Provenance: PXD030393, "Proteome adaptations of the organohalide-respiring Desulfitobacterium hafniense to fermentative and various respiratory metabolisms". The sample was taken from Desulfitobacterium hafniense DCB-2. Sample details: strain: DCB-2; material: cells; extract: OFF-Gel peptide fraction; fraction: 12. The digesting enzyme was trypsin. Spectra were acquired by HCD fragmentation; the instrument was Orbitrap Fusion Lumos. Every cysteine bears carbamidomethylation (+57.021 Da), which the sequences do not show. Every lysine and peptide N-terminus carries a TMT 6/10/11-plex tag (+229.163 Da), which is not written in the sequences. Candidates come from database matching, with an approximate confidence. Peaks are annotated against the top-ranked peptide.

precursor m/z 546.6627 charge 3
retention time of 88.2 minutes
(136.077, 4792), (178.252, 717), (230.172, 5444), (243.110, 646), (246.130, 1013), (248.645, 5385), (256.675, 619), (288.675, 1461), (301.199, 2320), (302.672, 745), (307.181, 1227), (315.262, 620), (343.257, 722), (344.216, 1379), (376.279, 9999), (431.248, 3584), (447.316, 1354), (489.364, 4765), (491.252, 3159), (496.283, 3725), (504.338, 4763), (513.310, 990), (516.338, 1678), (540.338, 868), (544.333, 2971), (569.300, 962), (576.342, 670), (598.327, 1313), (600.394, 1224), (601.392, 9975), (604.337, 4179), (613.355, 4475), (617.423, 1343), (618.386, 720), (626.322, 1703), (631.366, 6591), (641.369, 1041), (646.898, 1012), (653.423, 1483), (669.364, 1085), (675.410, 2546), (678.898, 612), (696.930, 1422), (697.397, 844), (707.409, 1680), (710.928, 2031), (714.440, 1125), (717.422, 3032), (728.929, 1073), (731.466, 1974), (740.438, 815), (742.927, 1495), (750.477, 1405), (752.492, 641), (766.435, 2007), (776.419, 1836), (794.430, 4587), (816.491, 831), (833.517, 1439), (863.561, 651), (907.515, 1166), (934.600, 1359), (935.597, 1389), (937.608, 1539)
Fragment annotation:
376.279 y_1 +K
489.364 y_2 +L
617.423 y_3 +Q
731.466 y_4 +N
431.248 b_2 +SN
544.333 b_3 +I
631.366 b_4 +S
794.430 b_5 +Y
907.515 b_6 +L
600.394 y_3-NH3
714.440 y_4-NH3
613.355 b_4-H2O
776.419 b_5-H2O
516.338 a_3
766.435 a_5
136.077 imm Y
230.172 whole tag
Best candidate: SNISYLNQLK (prob. 99%)
Modified residues: only the fixed ones
Elemental formula: C68[13C]8H126N16[15N]2O21
Matched intensity: 42%
Cleavages seen: 8 of 9
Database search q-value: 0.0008
Protein match: Flagellar hook-associated protein 3 (Dhaf_4194, B8FTV9)
Organism: Desulfitobacterium hafniense
Measured neutral mass: 1636.966 Da
Residues whose order the peaks leave open: S1-N2